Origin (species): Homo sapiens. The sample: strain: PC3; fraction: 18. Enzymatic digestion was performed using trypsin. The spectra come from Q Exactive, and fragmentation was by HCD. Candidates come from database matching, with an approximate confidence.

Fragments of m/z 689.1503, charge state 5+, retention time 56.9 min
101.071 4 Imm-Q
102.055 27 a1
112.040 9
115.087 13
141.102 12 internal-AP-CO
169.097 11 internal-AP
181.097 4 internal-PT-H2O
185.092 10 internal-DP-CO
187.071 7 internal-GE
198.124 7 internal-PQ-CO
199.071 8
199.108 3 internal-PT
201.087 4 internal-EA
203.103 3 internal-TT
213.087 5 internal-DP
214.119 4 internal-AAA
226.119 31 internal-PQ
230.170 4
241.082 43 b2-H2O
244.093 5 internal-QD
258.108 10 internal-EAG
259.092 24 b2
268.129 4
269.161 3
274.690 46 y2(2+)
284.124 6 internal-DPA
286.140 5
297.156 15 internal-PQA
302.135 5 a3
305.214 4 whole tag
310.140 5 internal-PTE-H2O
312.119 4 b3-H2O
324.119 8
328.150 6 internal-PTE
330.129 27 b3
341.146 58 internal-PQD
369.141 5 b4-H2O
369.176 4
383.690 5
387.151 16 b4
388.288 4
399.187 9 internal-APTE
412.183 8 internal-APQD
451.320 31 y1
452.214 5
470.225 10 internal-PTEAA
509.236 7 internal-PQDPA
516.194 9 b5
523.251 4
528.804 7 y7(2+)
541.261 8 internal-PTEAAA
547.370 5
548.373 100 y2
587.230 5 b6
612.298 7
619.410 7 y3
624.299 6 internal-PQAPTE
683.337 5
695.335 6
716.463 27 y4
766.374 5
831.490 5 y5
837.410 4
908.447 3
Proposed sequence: [+42.0106]-SEAGEATTTTTTTLPQAPTEAAAAAPQDPAPK[+304.2071] 0.90
Calculated mass: 3440.7119 Da
Precursor mass error: +0.9 ppm
Intensity explained: 85%
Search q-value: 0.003